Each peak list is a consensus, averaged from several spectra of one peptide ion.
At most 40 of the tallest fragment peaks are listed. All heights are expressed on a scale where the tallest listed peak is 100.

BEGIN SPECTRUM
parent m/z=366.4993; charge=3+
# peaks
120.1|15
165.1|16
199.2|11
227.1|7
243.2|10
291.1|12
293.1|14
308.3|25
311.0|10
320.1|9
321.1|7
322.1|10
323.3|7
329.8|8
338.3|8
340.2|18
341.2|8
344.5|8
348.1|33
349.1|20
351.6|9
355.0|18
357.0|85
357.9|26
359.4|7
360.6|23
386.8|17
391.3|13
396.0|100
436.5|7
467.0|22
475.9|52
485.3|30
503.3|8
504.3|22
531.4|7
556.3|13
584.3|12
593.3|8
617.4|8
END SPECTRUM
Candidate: FC[Carbamidomethyl]FSASHNK 99%
Mods: carbamidomethylation on C2
Elemental formula: C48H68N14O14S
Theoretical neutral mass: 1096.4760 Da
Backbone bonds with an ion: 5 of 8
Protein: Serine palmitoyltransferase 2 (lcb2, Q09925)
Protein positions: 529-537
Order taken from the database: S6-K9
Identified fragments: {"y7++": 396.0, "y8++": 475.9, "y4+": 485.3, "b2+": 308.3, "p-H2O+++": 360.6, "imm. F": 120.1, "y5+": 556.3, "y4++ or y2-H2O+": 243.2, "y6++": 322.1}

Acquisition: Source species: Schizosaccharomyces pombe. MS/MS fragmentation: CID. Fragment masses are of low resolution, good to about 0.5 m/z.